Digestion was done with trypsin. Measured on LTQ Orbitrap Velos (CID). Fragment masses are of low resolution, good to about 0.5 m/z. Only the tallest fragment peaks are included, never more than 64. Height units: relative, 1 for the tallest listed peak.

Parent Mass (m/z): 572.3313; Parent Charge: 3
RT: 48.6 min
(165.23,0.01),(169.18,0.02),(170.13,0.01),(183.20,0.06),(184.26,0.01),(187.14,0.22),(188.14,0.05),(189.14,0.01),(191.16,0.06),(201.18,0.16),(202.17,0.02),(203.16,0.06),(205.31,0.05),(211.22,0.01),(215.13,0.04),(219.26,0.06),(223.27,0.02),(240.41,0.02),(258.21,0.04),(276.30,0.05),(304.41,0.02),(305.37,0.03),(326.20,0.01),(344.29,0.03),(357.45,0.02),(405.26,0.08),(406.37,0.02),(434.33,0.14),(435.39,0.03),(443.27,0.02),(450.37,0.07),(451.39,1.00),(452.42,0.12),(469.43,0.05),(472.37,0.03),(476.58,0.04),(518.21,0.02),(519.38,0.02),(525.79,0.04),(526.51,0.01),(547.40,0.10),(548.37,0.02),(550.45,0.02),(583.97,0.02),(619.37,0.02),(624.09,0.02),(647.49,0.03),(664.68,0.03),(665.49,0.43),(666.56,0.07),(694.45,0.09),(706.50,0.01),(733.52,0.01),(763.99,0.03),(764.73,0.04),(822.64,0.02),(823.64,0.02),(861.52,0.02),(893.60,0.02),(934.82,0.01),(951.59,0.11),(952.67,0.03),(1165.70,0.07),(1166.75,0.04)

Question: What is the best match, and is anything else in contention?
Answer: [+304.2054]-ELFQEVDVK[+304.2054] (confidence 0.99)

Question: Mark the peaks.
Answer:
451.39 → y1
550.45 → y2
665.49 → y3
893.60 → y5
434.33 → b1
547.40 → b2
694.45 → b3
951.59 → b5
525.79 → b6^2
1165.70 → b7
647.49 → y3-H2O
519.38 → a2
435.39 → b1 iso1
452.42 → y1 iso1
548.37 → b2 iso1
952.67 → b5 iso1
1166.75 → b7 iso1

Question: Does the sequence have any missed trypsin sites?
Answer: None were missed.